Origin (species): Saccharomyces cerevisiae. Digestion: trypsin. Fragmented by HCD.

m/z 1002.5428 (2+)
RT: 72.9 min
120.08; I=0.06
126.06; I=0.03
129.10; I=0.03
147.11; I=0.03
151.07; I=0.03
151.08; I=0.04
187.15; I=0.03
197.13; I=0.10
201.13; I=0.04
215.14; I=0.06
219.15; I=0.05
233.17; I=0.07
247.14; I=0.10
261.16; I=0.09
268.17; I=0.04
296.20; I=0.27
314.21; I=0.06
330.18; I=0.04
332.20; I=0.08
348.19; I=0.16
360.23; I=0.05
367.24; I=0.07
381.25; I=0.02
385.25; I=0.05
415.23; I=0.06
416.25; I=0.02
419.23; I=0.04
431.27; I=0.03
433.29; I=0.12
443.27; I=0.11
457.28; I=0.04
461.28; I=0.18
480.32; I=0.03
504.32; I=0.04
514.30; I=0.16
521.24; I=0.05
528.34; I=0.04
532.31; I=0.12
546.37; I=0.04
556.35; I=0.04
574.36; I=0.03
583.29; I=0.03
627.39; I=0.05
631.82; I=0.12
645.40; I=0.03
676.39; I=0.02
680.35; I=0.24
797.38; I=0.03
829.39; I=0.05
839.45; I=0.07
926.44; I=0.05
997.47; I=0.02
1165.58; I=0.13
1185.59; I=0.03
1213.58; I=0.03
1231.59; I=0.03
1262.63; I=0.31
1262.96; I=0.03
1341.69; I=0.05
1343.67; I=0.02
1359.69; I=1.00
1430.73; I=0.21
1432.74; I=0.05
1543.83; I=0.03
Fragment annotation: 120.08 immonium F; 129.10 y1-H2O; 147.11 y1; 187.15 a2; 197.13 b2-H2O; 201.13 int. TV; 215.14 b2; 219.15 int. VF-CO; 233.17 int. FI-CO; 247.14 int. VF; 261.16 int. FI; 296.20 b3-H2O; 314.21 b3; 330.18 int. TVF-H2O; 332.20 int. FIA; 348.19 int. TVF; 360.23 int. VFI; 416.25 y4-H2O; 431.27 int. VFIA; 433.29 a4; 443.27 b4-H2O; 461.28 b4; 521.24 int. PPPND; 546.37 a5; 556.35 b5-H2O; 574.36 b5; 583.29 y10^2; 627.39 b6-H2O; 631.82 y11^2; 645.40 b6; 676.39 y6; 680.35 y12^2; 839.45 y7; 1165.58 y10; 1262.63 y11; 1359.69 y12; 1430.73 y13
Call: ITVFIAPPPNDYLESSLK - 0.99
Mods: none
Calculated monoisotopic mass: 2003.0615 Da
Precursor error: +4.7 ppm
Intensity explained: 77%
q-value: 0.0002
Observed mass: 2003.071 Da
Residues whose order the peaks leave open: I1-T2, P9-D11, L13-L17